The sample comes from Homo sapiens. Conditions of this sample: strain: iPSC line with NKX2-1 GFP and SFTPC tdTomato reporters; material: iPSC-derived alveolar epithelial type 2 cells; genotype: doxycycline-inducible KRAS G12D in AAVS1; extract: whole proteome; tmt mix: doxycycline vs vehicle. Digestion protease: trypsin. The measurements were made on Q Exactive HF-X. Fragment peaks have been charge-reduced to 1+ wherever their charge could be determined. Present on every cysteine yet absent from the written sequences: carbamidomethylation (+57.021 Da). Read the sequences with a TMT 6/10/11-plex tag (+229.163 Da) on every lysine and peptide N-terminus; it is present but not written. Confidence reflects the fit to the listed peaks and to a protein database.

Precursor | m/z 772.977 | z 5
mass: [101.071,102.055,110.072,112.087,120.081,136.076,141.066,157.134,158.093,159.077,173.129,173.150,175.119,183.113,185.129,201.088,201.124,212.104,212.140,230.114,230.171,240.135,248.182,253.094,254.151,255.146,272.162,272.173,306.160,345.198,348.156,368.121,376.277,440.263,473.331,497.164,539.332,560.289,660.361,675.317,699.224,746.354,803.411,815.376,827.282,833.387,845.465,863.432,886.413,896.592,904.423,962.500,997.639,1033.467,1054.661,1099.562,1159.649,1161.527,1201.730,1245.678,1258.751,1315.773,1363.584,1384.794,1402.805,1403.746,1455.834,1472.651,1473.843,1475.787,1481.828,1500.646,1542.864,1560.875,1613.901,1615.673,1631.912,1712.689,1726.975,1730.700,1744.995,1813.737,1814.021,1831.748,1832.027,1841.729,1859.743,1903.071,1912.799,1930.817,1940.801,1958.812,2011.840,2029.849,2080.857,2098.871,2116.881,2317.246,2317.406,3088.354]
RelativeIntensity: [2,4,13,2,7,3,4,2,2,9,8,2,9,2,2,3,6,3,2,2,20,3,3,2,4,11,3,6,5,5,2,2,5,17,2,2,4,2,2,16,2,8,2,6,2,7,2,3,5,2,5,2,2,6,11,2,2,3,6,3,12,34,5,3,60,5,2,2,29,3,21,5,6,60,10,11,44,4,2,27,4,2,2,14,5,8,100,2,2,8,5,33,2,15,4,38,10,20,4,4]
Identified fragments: 175.119: y_1 | 272.173: y_2 | 440.263: y_4 | 539.332: y_5 | 896.592: y_6 | 997.639: y_7 | 1054.661: y_8 | 1201.730: y_9 | 1258.751: y_10 | 1315.773: y_11 | 1402.805: y_12 | 1473.843: y_13 | 1560.875: y_14 | 1631.912: y_15 | 1744.995: y_16 | 1832.027: y_17 | 1903.071: y_18 | 345.198: b_1 | 560.289: b_3 | 675.317: b_4 | 746.354: b_5 | 833.387: b_6 | 904.423: b_7 | 1033.467: b_8 | 1161.527: b_9 | 1363.584: b_11 | 1500.646: b_12 | 1615.673: b_13 | 1730.700: b_14 | 1859.743: b_15 | 1958.812: b_16 | 2029.849: b_17 | 2116.881: b_18 | 158.093: y_1-17 | 255.146: y_2-17 | 1384.794: y_12-18 | 1455.834: y_13-18 | 1542.864: y_14-18 | 1613.901: y_15-18 | 1726.975: y_16-18 | 1814.021: y_17-18 | 815.376: b_6-18 | 886.413: b_7-18 | 1712.689: b_14-18 | 1841.729: b_15-18 | 1940.801: b_16-18 | 2011.840: b_17-18 | 2098.871: b_18-18 | 1472.651: a_12 | 1831.748: a_15 | 1930.817: a_16 | 141.066: internal AS-18 | 157.134: internal LA-28 | 159.077: internal AS | 173.129: internal SL-28 | 183.113: internal SL-18 | 185.129: internal LA | 201.088: internal AE | 201.124: internal SL | 212.104: internal ASA-18 | 230.114: internal ASA | 253.094: internal DH | 254.151: internal ASL-18 | 272.162: internal ASL | 368.121: internal DHD | 497.164: internal HDDE | 101.071: immonium Q | 102.055: immonium E | 110.072: immonium H | 112.087: immonium R-17 | 120.081: immonium F | 230.171: cleaved tag
Matches:
  DSQDASAEQSDHDDEVASLASASGGFGTKVPAPR (secure)
Modifications: only the fixed ones; Molecular formula: C155[13C]8H256N44[15N]2O62; Matched intensity: 88%; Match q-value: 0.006; From protein: Enhancer of mRNA-decapping protein 4 (EDC4, Q6P2E9); Position in protein: 870-903; Organism: Homo sapiens